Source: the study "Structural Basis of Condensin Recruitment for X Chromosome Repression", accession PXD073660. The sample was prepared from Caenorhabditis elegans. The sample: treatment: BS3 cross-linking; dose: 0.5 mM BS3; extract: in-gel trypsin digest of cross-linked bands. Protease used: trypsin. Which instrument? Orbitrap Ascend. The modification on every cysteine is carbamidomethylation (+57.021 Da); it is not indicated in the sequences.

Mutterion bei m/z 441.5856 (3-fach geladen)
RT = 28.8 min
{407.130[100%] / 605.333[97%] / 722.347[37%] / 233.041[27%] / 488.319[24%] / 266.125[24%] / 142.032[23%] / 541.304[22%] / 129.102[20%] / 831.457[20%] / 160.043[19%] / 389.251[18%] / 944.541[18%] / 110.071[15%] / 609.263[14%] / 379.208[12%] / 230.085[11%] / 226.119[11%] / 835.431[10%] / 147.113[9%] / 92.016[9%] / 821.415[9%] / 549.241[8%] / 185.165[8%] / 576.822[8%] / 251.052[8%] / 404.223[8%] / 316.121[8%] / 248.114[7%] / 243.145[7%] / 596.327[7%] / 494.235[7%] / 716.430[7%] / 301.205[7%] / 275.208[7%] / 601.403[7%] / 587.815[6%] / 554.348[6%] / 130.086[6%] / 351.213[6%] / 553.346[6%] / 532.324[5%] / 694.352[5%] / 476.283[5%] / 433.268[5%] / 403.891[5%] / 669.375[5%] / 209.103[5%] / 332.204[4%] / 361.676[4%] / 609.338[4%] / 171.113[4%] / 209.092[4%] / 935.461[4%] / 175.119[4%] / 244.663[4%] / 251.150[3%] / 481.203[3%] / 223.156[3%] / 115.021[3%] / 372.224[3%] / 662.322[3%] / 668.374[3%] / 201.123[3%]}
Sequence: IGAHIDDIVNKK - 99%
Mods: none
Matched intensity: 55%
Backbone bonds with an ion: 11 of 11
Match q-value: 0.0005
Observed mass: 1321.735 Da
Order taken from the database: none
Assigned peaks: [(110.071, "H immonium"), (129.102, "y1-H2O"), (130.086, "y1-NH3"), (147.113, "y1"), (171.113, "b2"), (209.103, "internal-AH"), (223.156, "internal-HI-CO"), (243.145, "internal-NK"), (244.663, "y4 2+"), (251.150, "internal-HI"), (266.125, "internal-GAH"), (275.208, "y2"), (301.205, "y5 2+"), (351.213, "a4"), (361.676, "b7 2+"), (372.224, "y3-NH3"), (379.208, "b4"), (389.251, "y3"), (403.891, "y11 3+"), (481.203, "internal-HIDD"), (488.319, "y4"), (541.304, "y9 2+"), (576.822, "y10 2+"), (596.327, "y11-H2O 2+"), (601.403, "y5"), (605.333, "y11 2+"), (694.352, "a7"), (716.430, "y6"), (722.347, "b7"), (831.457, "y7"), (835.431, "b8"), (944.541, "y8")]